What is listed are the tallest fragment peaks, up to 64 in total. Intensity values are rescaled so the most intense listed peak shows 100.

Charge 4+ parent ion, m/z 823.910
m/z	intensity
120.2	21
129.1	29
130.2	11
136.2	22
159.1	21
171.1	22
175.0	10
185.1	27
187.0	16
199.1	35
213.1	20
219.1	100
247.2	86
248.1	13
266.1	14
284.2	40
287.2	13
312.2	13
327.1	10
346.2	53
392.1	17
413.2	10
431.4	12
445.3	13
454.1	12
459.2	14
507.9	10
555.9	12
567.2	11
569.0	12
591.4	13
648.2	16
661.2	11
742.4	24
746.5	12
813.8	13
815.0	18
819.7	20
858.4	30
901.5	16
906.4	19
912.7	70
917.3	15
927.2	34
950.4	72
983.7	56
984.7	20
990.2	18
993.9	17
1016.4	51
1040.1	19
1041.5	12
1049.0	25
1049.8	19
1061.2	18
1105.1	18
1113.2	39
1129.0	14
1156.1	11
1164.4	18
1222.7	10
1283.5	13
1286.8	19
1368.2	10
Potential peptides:
- VFVVLYDMTKEDEEALDRWEGAELGIHK (0.99)
Elemental formula: C148H226N36O47S
Explained intensity: 54%
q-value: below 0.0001
Species: Mycolicibacterium smegmatis
Peak labels: 284.2 -> y2 | 199.1 -> y3 2+ | 454.1 -> y4 | 567.2 -> y5 | 927.2 -> y16 2+ | 1049.0 -> y18 2+ | 1113.2 -> y19 2+ | 1286.8 -> y22 2+ | 858.4 -> y22 3+ | 1368.2 -> y23 2+ | 912.7 -> y23 3+ | 950.4 -> y24 3+ | 1016.4 -> y26 3+ | 247.2 -> b2 | 346.2 -> b3 | 445.3 -> b4 | 129.1 -> y1-H2O | 266.1 -> y2-H2O | 219.1 -> a2 | 120.2 -> Imm-F | 136.2 -> Imm-Y | 159.1 -> Imm-W

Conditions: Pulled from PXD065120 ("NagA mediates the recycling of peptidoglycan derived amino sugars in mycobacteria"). The analysed material came from Mycolicibacterium smegmatis. Sample conditions: material: whole cells; medium: Middlebrook 7H9; time: mid-exponential phase (OD600 0.8); genotype: wild type. Protein digestion was performed with trypsin. MS/MS acquired on Orbitrap Fusion. Fragment m/z values are accurate only to about 0.5.